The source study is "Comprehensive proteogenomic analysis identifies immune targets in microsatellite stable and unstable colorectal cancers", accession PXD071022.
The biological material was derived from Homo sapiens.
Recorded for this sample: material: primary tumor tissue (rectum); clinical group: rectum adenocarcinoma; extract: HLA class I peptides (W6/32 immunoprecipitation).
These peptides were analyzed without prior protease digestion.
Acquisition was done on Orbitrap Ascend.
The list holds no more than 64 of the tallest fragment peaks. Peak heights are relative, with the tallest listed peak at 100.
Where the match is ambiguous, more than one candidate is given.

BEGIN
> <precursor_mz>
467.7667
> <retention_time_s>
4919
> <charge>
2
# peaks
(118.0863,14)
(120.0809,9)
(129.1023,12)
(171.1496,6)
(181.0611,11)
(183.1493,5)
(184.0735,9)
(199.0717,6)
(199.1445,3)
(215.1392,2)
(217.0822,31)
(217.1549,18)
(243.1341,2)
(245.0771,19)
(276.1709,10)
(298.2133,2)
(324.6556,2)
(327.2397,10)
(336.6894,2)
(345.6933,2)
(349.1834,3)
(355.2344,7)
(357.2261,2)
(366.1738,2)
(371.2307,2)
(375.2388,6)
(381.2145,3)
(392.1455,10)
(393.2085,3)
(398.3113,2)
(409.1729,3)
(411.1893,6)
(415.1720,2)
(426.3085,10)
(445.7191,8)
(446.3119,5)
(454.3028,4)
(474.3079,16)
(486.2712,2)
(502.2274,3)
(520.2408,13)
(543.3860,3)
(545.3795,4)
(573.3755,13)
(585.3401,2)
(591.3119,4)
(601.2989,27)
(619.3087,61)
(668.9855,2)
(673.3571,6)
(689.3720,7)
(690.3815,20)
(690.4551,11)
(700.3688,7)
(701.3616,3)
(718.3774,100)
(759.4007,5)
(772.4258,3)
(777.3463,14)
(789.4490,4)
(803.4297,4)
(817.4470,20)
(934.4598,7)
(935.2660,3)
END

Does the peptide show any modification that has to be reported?
Negative.

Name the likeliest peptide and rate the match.
DEFKVVVV
Conf.: firm
Lower-ranked matches: nothing close

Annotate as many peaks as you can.
y1 at 118.0863, Imm-F at 120.0809, y2-H2O at 199.1445, a2 at 217.0822, y2 at 217.1549, b2 at 245.0771, internal FK at 276.1709, y3-H2O at 298.2133, internal KVV at 327.2397, internal FKV at 375.2388, b3 at 392.1455, internal KVVV at 426.3085, internal FKVV at 474.3079, b4-H2O at 502.2274, b4 at 520.2408, y5 at 543.3860, a5 at 591.3119, b5-H2O at 601.2989, b5 at 619.3087, a6 at 690.3815, y6 at 690.4551, b6-H2O at 700.3688, b6 at 718.3774, a7 at 789.4490, b7 at 817.4470

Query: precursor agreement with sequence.
The m/z calculates to 467.7658, so the error is +1.8 ppm.

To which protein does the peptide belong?
Coatomer subunit gamma-2 (COPG2, Q9UBF2), residues 373 to 380; it is shared, with other genes numbering 1.

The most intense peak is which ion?
The m/z 718.3774 peak is b6, meaning the first 6 residues (DEFKVV), charge 1+.

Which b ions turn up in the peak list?
b2, b3, b4, b5, b6 and b7.